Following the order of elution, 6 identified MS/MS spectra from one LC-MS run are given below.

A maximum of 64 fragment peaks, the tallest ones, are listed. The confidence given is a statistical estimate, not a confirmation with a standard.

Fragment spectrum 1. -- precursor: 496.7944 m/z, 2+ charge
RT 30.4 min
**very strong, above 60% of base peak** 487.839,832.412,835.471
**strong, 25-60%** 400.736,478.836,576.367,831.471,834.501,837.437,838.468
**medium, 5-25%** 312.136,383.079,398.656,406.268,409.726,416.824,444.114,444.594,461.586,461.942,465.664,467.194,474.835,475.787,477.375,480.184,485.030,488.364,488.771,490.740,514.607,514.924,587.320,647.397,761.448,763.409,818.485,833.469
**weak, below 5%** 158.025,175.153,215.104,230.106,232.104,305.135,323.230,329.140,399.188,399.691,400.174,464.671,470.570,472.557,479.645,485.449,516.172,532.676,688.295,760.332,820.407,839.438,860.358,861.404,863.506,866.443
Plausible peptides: {"(+304.21)-TAVANGR": "90%"}
Calculated mass: 991.5735 Da; Matched intensity: 13%; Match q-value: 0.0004; From protein: Aminopeptidase N (KY5_1178, A0A291Q3X4); Location: 205-211; Order taken from the database: A2-V3
Ion assignments: 406.268 (b1), 576.367 (b3), 587.320 (y6), 647.397 (b4), 761.448 (b5), 818.485 (b6)

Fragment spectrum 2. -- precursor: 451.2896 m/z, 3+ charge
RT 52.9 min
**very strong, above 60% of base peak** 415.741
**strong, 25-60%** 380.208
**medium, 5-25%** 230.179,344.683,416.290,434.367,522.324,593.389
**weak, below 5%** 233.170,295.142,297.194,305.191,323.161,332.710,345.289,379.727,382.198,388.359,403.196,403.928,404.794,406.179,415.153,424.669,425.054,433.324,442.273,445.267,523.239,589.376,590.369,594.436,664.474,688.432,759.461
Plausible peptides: {"(+304.21)-NAVVAAAK(+304.21)": "90%"}
Calculated mass: 1350.8480 Da; Matched intensity: 10%; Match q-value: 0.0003; From protein: Zinc metalloproteinase / aureolysin (KY5_6977c, A0A291QKM1); Location: 587-594; Order taken from the database: N1-V3, A6-K8
Ion assignments: 297.194 (y3^2), 332.710 (y4^2), 445.267 (precursor-H2O^3), 589.376 (b3), 590.369 (b3+i), 593.389 (y3), 688.432 (b4), 759.461 (b5)

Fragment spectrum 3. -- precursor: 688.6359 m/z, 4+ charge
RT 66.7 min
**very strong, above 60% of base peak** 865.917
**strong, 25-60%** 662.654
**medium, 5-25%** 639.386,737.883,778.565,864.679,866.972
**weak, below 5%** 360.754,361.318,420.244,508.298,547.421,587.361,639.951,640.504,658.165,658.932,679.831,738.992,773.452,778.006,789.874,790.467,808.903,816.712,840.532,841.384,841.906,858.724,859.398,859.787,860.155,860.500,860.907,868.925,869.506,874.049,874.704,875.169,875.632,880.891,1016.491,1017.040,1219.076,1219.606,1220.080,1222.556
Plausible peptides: {"(+304.21)-DK(+304.21)YGTWDAASGVGDLK(+304.21)R": "90%"}
Calculated mass: 2750.5173 Da; Matched intensity: 11%; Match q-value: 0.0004; From protein: D-alanyl-D-alanine carboxypeptidase (KY5_2768c, A0A291Q8D9); Location: 68-84; Order taken from the database: K2-Y3, G4-T5, W6-D7, S10-D14, L15-K16
Ion assignments: 360.754 (y3^2), 420.244 (b1), 508.298 (b3^2), 587.361 (b5^2), 639.386 (y10^2), 737.883 (b7^2), 808.903 (b9^2), 859.787 (b16^3), 868.925 (y14^2), 1016.491 (b14^2)

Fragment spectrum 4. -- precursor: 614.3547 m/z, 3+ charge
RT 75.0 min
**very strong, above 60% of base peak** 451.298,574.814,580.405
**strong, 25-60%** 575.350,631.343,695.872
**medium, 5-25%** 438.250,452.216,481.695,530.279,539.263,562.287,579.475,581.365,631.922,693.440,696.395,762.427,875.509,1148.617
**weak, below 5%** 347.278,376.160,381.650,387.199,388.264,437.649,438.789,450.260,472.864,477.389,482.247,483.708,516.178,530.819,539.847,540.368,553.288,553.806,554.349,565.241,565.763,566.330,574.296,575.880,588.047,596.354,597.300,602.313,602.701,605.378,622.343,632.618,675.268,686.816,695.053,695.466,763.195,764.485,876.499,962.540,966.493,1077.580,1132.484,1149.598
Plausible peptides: {"(+304.21)-ATVGEISDALEK(+304.21)": "90%"}
Calculated mass: 1840.0439 Da; Matched intensity: 8%; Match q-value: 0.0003; Order taken from the database: A1-E5, L10-K12
Ion assignments: 693.440 (y3), 762.427 (b5), 764.485 (y4), 875.509 (b6), 876.499 (b6+i), 962.540 (b7), 1077.580 (b8), 1148.617 (b9)

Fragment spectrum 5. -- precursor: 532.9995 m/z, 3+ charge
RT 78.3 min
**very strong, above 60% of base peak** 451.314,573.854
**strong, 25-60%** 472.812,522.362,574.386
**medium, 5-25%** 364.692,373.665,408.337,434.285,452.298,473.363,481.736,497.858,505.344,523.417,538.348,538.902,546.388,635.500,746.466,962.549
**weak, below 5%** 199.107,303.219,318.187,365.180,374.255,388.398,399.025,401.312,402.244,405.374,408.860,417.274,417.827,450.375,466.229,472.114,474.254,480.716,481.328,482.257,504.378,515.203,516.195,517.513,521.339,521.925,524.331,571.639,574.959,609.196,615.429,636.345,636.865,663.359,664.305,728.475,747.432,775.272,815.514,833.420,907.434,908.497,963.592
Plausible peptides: {"(+304.21)-AGISLSELAK(+304.21)": "90%"}
Calculated mass: 1595.9744 Da; Matched intensity: 48%; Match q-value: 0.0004; From protein: Putative DNA-binding protein (KY5_4630, A0A291QDK3); Location: 24-33; Order taken from the database: A1-L5, S6-E7
Ion assignments: 434.285 (y1-NH3), 451.314 (y1), 505.344 (y2-NH3), 522.362 (y2), 573.854 (y8-H2O^2), 728.475 (b5-H2O), 746.466 (b5), 747.432 (y4-NH3), 815.514 (b6-H2O), 962.549 (b7)

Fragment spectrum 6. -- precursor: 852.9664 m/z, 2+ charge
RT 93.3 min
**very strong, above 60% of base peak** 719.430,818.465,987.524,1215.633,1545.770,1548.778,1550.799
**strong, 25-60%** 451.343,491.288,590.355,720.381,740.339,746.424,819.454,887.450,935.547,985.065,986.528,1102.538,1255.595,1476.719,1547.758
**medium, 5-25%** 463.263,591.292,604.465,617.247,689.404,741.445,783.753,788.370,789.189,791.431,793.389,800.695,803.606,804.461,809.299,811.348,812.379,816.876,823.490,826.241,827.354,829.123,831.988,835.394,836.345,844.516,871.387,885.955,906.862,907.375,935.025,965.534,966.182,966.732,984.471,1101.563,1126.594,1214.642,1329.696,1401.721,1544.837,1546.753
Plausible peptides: {"(+304.21)-WIDVFC(+57.02)EK(+304.21)": "99%"}
Calculated mass: 1703.9202 Da; Matched intensity: 17%; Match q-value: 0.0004; From protein: Imidazolonepropionase (hutI, A0A291Q9W4); Location: 196-203; Order taken from the database: C6-K8
Ion assignments: 491.288 (b1), 818.465 (b4), 887.450 (y4), 965.534 (b5), 986.528 (y5), 1101.563 (y6), 1214.642 (y7)

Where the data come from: Sample organism: Streptomyces formicae. For digestion, trypsin was used. Spectra were acquired by CID fragmentation; the instrument was Orbitrap Eclipse.